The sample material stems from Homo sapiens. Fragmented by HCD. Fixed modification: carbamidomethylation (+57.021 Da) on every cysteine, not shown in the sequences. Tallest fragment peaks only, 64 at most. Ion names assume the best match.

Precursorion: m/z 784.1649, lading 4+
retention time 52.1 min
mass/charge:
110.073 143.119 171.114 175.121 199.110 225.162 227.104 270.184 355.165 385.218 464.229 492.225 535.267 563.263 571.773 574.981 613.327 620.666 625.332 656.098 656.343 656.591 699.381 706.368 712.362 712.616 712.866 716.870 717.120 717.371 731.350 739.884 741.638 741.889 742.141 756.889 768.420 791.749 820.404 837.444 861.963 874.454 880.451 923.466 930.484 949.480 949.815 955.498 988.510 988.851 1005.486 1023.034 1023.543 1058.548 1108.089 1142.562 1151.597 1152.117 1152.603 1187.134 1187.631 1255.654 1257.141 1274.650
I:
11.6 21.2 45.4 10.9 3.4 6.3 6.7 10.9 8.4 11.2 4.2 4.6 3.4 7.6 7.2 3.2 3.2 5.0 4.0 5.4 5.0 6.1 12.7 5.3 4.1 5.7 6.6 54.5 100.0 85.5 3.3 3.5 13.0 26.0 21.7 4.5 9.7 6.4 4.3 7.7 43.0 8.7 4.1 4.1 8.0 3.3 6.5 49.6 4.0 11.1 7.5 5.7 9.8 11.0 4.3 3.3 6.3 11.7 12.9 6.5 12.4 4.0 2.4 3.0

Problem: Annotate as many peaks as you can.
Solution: 175.12: y1 +R; 613.33: y5; 385.22: y6++ +R; 699.38: y11++; 756.89: y12++ +D; 861.96: y14++ +PL; 574.98: y14+++; 930.48: y15++ +H; 620.67: y15+++; 1023.03: y17++ +GQ; 1058.55: y18++ +A; 1108.09: y19++ +V; 1151.60: y20++ +S; 1187.13: y21++ +A; 791.75: y21+++; 1255.65: y22++ +H; 837.44: y22+++; 955.50: y25+++ +PEQ; 716.87: y25++++; 988.51: y26+++ +V; 741.64: y26++++; 171.11: b2 +AV; 270.18: b3 +V; 1274.65: b13; 706.37: b14++ +H; 143.12: a2; 355.17: int. PEQ; 492.23: int. PEQH; 563.26: int. PEQHA; 110.07: imm(H); 717.12: y25++++ M+1; 717.37: y25++++ M+2; 741.89: y26++++ M+1; 742.14: y26++++ M+2; 988.85: y26+++ M+1; 1023.54: y17++ M+1; 1187.63: y21++ M+1

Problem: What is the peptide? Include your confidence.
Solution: AVVPEQHASVAGQHPLDWLLTDRGPFHR (very strong, 99%)